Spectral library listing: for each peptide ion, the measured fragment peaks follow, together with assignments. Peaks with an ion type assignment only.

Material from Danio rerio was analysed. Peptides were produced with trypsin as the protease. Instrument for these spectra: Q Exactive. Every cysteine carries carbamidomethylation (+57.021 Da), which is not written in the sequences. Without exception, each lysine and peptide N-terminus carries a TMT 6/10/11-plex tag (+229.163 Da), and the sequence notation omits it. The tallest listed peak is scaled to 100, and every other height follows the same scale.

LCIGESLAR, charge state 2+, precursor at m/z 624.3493
| 112.087 | 9 | R-NH3 immonium,
| 158.093 | 9 | y1-NH3+,
| 175.119 | 32 | y1+,
| 230.170 | 100 | tag ion,
| 315.258 | 10 | a1+,
| 343.255 | 23 | b1+,
| 446.272 | 10 | y4+,
| 503.286 | 23 | b2+,
| 673.392 | 11 | b4+,
| 802.433 | 11 | b5+,
| 889.468 | 24 | b6+,
| 905.452 | 26 | y8+
Conf.: 99%

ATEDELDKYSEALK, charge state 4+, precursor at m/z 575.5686
| 136.076 | 36 | Y immonium,
| 230.170 | 100 | tag ion,
| 376.275 | 41 | y1+,
| 473.293 | 11 | int DK,
| 489.363 | 14 | y2+,
| 531.298 | 9 | b3+,
| 560.397 | 10 | y3+,
| 646.326 | 39 | b4+,
| 775.369 | 12 | b5+,
| 1003.477 | 12 | b7+
Conf.: 99%

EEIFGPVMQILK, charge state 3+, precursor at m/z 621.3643
| 101.072 | 4 | Q immonium,
| 104.054 | 20 | M immonium,
| 120.081 | 28 | F immonium,
| 169.134 | 19 | int PV-CO,
| 197.129 | 6 | int PV,
| 230.171 | 19 | tag ion,
| 260.107 | 11 | int MQ,
| 359.212 | 10 | b1+,
| 376.277 | 44 | y1+,
| 488.257 | 45 | b2+,
| 489.361 | 73 | y2+,
| 573.349 | 5 | a3+,
| 601.340 | 50 | b3+,
| 602.445 | 26 | y3+,
| 713.473 | 5 | y4-NH3+,
| 720.415 | 5 | a4+,
| 730.503 | 7 | y4+,
| 748.409 | 30 | b4+,
| 805.431 | 100 | b5+,
| 861.538 | 5 | y5+,
| 973.556 | 19 | a7+,
| 1001.551 | 22 | b7+,
| 1132.586 | 4 | b8+
Conf.: 99%

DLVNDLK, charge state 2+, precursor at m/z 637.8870
| 230.077 | 1 | int ND,
| 230.170 | 100 | tag ion,
| 329.147 | 4 | int VND,
| 345.197 | 75 | b1+,
| 376.276 | 38 | y1+,
| 430.287 | 21 | a2+,
| 458.281 | 40 | b2+,
| 489.360 | 50 | y2+,
| 529.356 | 7 | a3+,
| 557.350 | 23 | b3+,
| 604.388 | 9 | y3+,
| 629.379 | 5 | p-NH3++,
| 671.393 | 11 | b4+,
| 701.407 | 2 | y4-NH3+,
| 718.428 | 21 | y4+,
| 786.419 | 60 | b5+,
| 817.498 | 11 | y5+,
| 871.515 | 1 | a6+,
| 899.510 | 5 | b6+,
| 930.586 | 11 | y6+
Conf.: 99%

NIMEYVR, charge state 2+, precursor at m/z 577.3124
| 102.056 | 6 | E immonium,
| 104.053 | 7 | M immonium,
| 112.087 | 5 | R-NH3 immonium,
| 136.076 | 22 | Y immonium,
| 158.093 | 9 | y1-NH3+,
| 175.119 | 33 | y1+,
| 230.170 | 100 | tag ion,
| 257.161 | 6 | y2-NH3+,
| 274.188 | 1 | y2+,
| 316.219 | 5 | a1+,
| 344.213 | 18 | b1+,
| 374.176 | 2 | int IME,
| 420.225 | 1 | y3-NH3+,
| 424.154 | 2 | int MEY,
| 429.303 | 9 | a2+,
| 437.250 | 9 | y3+,
| 457.297 | 20 | b2+,
| 588.338 | 15 | b3+,
| 689.382 | 10 | a4+,
| 697.333 | 6 | y5+,
| 717.379 | 31 | b4+,
| 810.413 | 2 | y6+,
| 852.448 | 7 | a5+,
| 880.442 | 6 | b5+,
| 979.506 | 2 | b6+
Conf.: 99%